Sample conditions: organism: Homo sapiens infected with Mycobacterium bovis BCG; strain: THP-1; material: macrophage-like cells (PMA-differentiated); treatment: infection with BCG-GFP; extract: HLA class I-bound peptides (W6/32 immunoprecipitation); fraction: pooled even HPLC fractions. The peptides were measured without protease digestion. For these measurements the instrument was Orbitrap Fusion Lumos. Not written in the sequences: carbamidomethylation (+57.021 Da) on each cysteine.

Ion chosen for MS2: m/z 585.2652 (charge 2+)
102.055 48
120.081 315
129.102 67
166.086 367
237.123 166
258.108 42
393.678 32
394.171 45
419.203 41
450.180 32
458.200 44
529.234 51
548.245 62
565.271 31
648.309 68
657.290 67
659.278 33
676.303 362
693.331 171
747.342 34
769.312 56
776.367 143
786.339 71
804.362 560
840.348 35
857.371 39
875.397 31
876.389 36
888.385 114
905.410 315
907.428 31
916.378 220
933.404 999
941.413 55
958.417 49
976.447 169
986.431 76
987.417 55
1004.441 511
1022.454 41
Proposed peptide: FDREQQEAF
Certainty: 0.99
Other candidates: nothing close
Molecular formula: C51H72N14O18
Precursor mass error: +0.8 ppm
Matched intensity: 84%
Backbone bonds with an ion: 8 of 8
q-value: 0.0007
Observed mass: 1168.516 Da
Labelled peaks:
102.055,imm(E)
120.081,imm(F)
166.086,y1
237.123,y2
258.108,internal EQ
393.678,b6-H2O 2+
394.171,b6-NH3 2+
419.203,b3
458.200,b7-H2O 2+
529.234,internal DREQ
548.245,b4
648.309,a5
659.278,b5-NH3
676.303,b5
776.367,a6
804.362,b6
905.410,a7
907.428,y7
916.378,b7-NH3
933.404,b7
976.447,a8
986.431,b8-H2O
987.417,b8-NH3
1004.441,b8
1022.454,y8